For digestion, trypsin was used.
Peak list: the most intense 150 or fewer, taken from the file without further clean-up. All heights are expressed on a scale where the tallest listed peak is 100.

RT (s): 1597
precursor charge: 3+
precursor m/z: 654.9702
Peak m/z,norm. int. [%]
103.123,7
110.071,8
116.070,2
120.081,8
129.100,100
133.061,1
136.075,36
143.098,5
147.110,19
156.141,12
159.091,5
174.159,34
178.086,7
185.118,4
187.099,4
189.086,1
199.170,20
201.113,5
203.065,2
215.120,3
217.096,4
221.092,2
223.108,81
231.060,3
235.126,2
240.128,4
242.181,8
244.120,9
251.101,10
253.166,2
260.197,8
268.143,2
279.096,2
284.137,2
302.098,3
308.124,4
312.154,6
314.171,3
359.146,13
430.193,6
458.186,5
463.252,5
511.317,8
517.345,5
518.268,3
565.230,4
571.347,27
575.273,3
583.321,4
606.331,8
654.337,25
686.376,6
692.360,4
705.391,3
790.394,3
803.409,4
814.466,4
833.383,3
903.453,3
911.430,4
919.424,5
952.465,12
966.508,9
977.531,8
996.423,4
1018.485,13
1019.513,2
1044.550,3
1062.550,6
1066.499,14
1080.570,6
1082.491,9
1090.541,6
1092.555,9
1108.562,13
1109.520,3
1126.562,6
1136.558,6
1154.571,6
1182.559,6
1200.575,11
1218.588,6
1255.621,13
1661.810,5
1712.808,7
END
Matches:
1. SYGADDVYDYKDPDVIK, probability 0.99
Modified residues: none
Theoretical neutral mass: 1961.8895 Da
Share of listed intensity explained: 31%
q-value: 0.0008
Precursor neutral mass: 1961.889 Da
Order not shown by the fragments: S1-Y2, A4-V7, P13-V15
Ion assignments:
147.110  y1
260.197  y2
571.347  y5
686.376  y6
814.466  y7
977.531  y8
1092.555  y9
1255.621  y10
1712.808  y15
251.101  b2
308.124  b3
223.108  a2
302.098  ADD internal
312.154  PDV internal
136.075  imm Y